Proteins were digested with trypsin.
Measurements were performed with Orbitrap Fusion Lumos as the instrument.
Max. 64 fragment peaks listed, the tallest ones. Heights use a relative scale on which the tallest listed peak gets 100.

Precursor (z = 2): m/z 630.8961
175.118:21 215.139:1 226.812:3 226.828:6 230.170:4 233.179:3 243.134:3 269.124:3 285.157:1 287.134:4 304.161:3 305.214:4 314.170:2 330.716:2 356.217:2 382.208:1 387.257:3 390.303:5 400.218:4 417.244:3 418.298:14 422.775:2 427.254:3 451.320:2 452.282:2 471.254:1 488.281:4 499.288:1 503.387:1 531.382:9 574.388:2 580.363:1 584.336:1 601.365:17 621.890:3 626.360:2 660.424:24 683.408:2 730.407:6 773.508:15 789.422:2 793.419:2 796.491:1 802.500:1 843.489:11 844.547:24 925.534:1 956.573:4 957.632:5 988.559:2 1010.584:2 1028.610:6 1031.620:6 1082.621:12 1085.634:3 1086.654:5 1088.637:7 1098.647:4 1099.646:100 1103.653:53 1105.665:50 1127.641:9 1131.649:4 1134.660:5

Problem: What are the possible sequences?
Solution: (+304.21)-LIELALER
ID confidence: confident

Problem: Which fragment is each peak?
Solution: 175.118 y1; 287.134 y2-NH3; 304.161 y2; 305.214 whole tag; 314.170 internal ELA; 356.217 internal IEL; 390.303 a1; 400.218 y3-NH3; 417.244 y3; 418.298 b1; 427.254 internal IELA; 471.254 y4-NH3; 488.281 y4; 503.387 a2; 531.382 b2; 584.336 y5-NH3; 601.365 y5; 621.890 precursor-H2O²⁺; 660.424 b3; 730.407 y6; 773.508 b4; 843.489 y7; 844.547 b5; 957.632 b6
Apparently also in the isolation window: (+304.21)-VGLLDADIYGPSIPR (3+, m/z 630.69): 574.388 b3; 626.360 y6; 789.422 y7; 802.500 b5; 988.559 b7